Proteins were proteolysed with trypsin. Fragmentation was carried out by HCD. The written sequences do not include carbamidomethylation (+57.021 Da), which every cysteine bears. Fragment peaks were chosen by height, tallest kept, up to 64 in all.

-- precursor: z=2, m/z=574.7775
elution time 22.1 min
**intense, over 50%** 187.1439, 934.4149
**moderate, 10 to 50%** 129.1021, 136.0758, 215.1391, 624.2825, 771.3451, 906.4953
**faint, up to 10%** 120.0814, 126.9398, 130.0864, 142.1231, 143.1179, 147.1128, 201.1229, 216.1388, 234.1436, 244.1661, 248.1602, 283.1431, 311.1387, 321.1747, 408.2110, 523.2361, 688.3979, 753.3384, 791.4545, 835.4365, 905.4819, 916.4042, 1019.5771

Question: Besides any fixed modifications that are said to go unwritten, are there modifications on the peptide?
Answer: No, nothing to report.

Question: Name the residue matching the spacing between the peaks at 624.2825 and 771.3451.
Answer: The observed gap, 147.0626, agrees with the residue mass of phenylalanine (F), 147.0684.

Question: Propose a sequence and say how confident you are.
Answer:
1. TIYFTDSSSK [0.99]

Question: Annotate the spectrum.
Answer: 120.0814 (Imm-F), 129.1021 (y1-H2O), 130.0864 (y1-NH3), 136.0758 (Imm-Y), 147.1128 (y1), 187.1439 (a2), 215.1391 (b2), 234.1436 (y2), 283.1431 (int(YF-CO)), 311.1387 (int(YF)), 321.1747 (y3), 408.2110 (y4), 523.2361 (y5), 624.2825 (y6), 753.3384 (y7-H2O), 771.3451 (y7), 916.4042 (y8-H2O), 934.4149 (y8)